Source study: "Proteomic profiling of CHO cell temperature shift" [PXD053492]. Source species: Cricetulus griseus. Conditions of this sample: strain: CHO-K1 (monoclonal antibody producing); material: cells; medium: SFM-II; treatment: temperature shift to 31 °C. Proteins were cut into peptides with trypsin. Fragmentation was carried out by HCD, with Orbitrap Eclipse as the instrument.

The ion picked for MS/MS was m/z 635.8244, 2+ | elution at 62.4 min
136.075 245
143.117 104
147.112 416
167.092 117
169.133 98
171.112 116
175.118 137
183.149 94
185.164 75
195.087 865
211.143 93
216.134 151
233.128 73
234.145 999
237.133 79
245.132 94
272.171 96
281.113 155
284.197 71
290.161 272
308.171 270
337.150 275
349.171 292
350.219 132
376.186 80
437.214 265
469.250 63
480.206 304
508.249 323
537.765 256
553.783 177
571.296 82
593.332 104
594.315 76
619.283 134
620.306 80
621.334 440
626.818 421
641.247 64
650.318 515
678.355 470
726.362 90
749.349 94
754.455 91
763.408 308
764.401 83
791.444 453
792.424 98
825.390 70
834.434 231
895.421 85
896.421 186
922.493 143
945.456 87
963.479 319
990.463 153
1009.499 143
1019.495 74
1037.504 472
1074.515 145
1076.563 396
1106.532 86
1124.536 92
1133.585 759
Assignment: HGLEAIGIMDSK (confidence 99%)
Mods: none | Molecular formula: C54H91N15O18S | Mass error: -3.5 ppm | Bonds covered: 11 of 11 | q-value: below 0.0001 | Observed mass: 1269.634 Da | Stretches of unproven order: none
Fragment assignments:
ion	m/z
internal-GL-CO	143.117
y1	147.112
a2	167.092
internal-GL	171.112
b2	195.087
y2-H2O	216.134
y2	234.145
internal-IM	245.132
internal-IGI	284.197
b3-H2O	290.161
b3	308.171
y3	349.171
b4	437.214
y4	480.206
b5	508.249
b6	621.334
parent-H2O++	626.818
y6	650.318
b7	678.355
b8	791.444
y8	834.434
y9	963.479
b10-H2O	1019.495
b10	1037.504
y10	1076.563
b11-H2O	1106.532
b11	1124.536
y11	1133.585